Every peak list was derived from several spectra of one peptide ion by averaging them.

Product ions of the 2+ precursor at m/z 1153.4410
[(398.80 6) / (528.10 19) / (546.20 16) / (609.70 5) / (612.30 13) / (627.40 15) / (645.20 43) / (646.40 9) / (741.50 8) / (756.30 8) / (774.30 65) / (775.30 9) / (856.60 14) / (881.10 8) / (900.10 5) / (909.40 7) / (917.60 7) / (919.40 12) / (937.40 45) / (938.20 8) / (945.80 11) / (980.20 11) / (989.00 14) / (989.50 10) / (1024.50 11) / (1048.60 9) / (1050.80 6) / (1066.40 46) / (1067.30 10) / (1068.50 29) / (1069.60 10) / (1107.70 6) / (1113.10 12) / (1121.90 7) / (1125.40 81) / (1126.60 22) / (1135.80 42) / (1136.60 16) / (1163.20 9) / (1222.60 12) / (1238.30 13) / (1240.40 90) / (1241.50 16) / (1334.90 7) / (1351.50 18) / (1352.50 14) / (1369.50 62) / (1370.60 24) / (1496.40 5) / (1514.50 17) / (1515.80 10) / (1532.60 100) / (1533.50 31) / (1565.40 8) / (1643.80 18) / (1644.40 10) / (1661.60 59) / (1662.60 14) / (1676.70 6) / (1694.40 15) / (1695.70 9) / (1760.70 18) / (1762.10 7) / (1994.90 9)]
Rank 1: Q(-17.03)M(+15.99)ASEVEYEDGPDDEGNM(+15.99)FK
ID confidence: firm
Molecular formula: C95H136N22O41S2
Share of listed intensity explained: 74%
Protein match: Cytochrome c1, heme protein, mitochondrial (cyt1, O59680)
Residues: 128-147
Order not fixed by the main ion series: Q1-M2, S4-E5, P12-D14, G16-K20
Fragment matches:
- b5-H2O, 528.10
- b5, 546.20
- y5, 612.30
- b6, 645.20
- y6, 741.50
- b7-H2O, 756.30
- b7, 774.30
- b7 M+1, 775.30
- y15++, 881.10
- a8, 909.40
- b8-H2O, 919.40
- b8, 937.40
- y17++, 989.00
- y18++, 1024.50
- b9, 1066.40
- b9 M+1, 1067.30
- y9, 1068.50
- y9 M+1, 1069.60
- y10, 1125.40
- y10 M+1, 1126.60
- b11, 1238.30
- y11, 1240.40
- y11 M+1, 1241.50
- y12-H2O, 1351.50
- y12, 1369.50
- y12 M+1, 1370.60
- y13-H2O, 1514.50
- y13, 1532.60
- y13 M+1, 1533.50
- b14, 1565.40
- y14, 1661.60
- y14 M+1, 1662.60
- b15-H2O, 1676.70
- y15, 1760.70

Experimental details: The sample material stems from Schizosaccharomyces pombe. Fragmented by CID. Expect fragment mass errors of up to 0.5 m/z.